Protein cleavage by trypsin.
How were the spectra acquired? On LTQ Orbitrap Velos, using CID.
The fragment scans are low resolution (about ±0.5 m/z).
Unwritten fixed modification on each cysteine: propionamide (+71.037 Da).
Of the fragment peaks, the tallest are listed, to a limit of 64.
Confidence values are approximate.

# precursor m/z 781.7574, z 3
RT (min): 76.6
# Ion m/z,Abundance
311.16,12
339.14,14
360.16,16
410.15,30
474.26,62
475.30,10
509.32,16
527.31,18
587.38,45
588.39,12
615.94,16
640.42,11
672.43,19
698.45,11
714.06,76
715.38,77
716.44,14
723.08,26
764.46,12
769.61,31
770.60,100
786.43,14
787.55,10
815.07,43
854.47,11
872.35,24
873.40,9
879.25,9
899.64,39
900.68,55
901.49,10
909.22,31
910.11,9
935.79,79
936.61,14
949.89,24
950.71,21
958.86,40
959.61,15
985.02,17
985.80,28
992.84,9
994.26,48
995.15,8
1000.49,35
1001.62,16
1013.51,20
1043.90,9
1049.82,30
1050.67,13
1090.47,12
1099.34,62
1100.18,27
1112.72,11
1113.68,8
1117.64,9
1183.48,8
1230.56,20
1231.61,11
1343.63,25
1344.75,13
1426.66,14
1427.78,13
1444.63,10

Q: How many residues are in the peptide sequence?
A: A total of 23 residues.

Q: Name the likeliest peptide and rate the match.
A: EGAVAVDMVSSALLTIAQLNNVK
Match confidence: 99%
Other possibilities: none in contention

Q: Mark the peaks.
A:
360.16 → y3
474.26 → y4
587.38 → y5
715.38 → y6
786.43 → y7
899.64 → y8
1000.49 → y9
1113.68 → y10
909.22 → y17²⁺
958.86 → y18²⁺
994.26 → y19²⁺
1043.90 → y20²⁺
527.31 → b6
872.35 → b9
1117.64 → b12
1230.56 → b13
615.94 → b13²⁺
1343.63 → b14
672.43 → b14²⁺
1444.63 → b15
723.08 → b15²⁺
815.07 → b17²⁺
879.25 → b18²⁺
935.79 → b19²⁺
992.84 → b20²⁺
1049.82 → b21²⁺
1099.34 → b22²⁺
640.42 → y12-H2O²⁺
985.02 → y19-H2O²⁺
339.14 → b4-H2O
410.15 → b5-H2O
509.32 → b6-H2O
854.47 → b9-H2O
1426.66 → b15-H2O
714.06 → b15-H2O²⁺
770.60 → b16-H2O²⁺
475.30 → y4 13C
588.39 → y5 13C
716.44 → y6 13C
873.40 → b9 13C
1001.62 → y9 13C
1231.61 → b13 13C
1344.75 → b14 13C
1427.78 → b15-H2O 13C